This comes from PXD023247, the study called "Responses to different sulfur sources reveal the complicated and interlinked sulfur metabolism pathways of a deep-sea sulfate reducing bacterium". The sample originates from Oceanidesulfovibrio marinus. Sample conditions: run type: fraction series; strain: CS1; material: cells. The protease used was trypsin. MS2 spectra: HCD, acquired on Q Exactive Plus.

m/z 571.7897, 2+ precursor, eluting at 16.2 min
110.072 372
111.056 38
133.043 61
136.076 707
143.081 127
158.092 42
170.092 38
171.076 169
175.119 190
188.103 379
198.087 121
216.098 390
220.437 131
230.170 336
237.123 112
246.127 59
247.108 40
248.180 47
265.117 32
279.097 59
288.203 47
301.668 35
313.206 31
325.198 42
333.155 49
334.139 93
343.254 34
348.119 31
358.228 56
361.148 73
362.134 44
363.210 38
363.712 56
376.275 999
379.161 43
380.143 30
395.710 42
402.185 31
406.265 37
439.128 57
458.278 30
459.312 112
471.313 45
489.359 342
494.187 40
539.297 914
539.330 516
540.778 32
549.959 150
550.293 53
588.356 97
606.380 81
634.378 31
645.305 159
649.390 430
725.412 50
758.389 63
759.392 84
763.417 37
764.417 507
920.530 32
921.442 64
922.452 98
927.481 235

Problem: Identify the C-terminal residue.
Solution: Lysine, i.e. K.

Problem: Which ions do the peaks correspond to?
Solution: {"133.043": "imm C(cam)", "136.076": "imm Y", "188.103": "a2", "198.087": "b2-H2O", "216.098": "b2", "230.170": "whole tag", "237.123": "internal TY-CO", "247.108": "internal TY-H2O", "265.117": "internal TY", "279.097": "internal YD", "361.148": "b3-H2O", "362.134": "b3-NH3", "376.275": "y1", "379.161": "b3", "380.143": "internal TYD", "439.128": "internal YDC[Carbamidomethyl]", "489.359": "y2", "494.187": "b4", "649.390": "y3", "764.417": "y4", "927.481": "y5"}

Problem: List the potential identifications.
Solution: NTYDC[Carbamidomethyl]IK[TMT6plex] (confident, 98%)

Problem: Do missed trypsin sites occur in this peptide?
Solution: None present.

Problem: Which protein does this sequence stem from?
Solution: Alpha/beta hydrolase (E8L03_09060, A0ABX6NHH8), residues 193 to 199; the same sequence is also encoded elsewhere (other genes: 1).